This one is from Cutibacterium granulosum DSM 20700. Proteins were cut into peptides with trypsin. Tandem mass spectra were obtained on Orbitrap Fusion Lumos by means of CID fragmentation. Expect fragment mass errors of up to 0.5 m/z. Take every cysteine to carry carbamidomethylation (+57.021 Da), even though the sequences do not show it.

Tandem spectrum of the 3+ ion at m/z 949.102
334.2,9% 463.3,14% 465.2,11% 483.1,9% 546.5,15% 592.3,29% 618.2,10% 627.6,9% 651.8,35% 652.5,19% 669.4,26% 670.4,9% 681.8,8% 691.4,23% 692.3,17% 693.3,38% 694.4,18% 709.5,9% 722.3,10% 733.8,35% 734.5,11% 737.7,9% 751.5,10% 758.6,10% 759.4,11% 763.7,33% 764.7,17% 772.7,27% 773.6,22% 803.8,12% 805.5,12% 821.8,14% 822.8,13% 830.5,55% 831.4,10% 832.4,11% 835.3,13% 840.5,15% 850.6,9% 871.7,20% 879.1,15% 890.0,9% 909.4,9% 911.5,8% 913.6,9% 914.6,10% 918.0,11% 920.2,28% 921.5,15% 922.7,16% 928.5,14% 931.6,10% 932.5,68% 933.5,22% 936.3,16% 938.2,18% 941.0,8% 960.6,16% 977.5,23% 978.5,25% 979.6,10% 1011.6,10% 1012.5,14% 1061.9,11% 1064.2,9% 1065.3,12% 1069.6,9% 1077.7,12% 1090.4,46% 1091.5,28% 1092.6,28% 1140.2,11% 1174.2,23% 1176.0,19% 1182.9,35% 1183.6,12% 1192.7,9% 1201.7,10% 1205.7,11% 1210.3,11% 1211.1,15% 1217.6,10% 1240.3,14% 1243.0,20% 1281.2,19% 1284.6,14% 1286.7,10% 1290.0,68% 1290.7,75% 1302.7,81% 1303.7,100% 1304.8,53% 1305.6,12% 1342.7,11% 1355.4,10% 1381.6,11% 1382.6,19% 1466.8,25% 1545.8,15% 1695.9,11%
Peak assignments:
* 463.3 = y4
* 592.3 = y5
* 651.8 = y11 2+
* 669.4 = b5
* 670.4 = b5 M+1
* 693.3 = y6
* 694.4 = y6 M+1
* 733.8 = y12 2+
* 772.7 = b13 2+
* 830.5 = y7
* 831.4 = y7 M+1
* 840.5 = b7
* 977.5 = y8 or b8
* 1090.4 = y9
* 1091.5 = y9 M+1
* 1205.7 = y10
* 1284.6 = y11-H2O
* 1302.7 = y11
ID: HMTIWGNHSSTQYPDLFHTEVCGK, 0.99
Chemical formula: C125H181N35O38S2
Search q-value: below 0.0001
Measured neutral mass: 2844.284 Da